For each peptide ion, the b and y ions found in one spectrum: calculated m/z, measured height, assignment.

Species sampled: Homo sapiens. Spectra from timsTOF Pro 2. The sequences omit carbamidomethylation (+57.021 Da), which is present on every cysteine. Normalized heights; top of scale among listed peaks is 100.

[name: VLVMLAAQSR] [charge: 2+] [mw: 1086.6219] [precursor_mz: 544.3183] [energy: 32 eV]
mass/charge|I (%)|Annotation
988.561|22|y9
875.477|49|y8
776.408|93|y7
698.427|45|b7
645.368|100|y6
556.353|44|b5
532.284|56|y5
461.247|58|y4
443.269|52|b4
390.210|94|y3
312.228|53|b3
213.160|69|b2

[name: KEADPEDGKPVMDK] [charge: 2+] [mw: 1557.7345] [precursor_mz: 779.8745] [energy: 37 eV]
mass/charge|I (%)|Annotation
1230.567|36|y11
1166.569|39|b11
1115.540|66|y10
970.448|72|b9
889.445|84|y8
785.331|69|b7
774.418|39|y7
589.301|79|y5
444.209|86|b4
262.140|100|y2
258.145|52|b2

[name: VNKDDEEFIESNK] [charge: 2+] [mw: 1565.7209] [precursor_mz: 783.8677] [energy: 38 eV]
mass/charge|I (%)|Annotation
1225.522|76|y10
866.425|26|y7
830.353|26|b7
737.383|34|y6
590.314|92|y5
572.267|47|b5
477.230|100|y4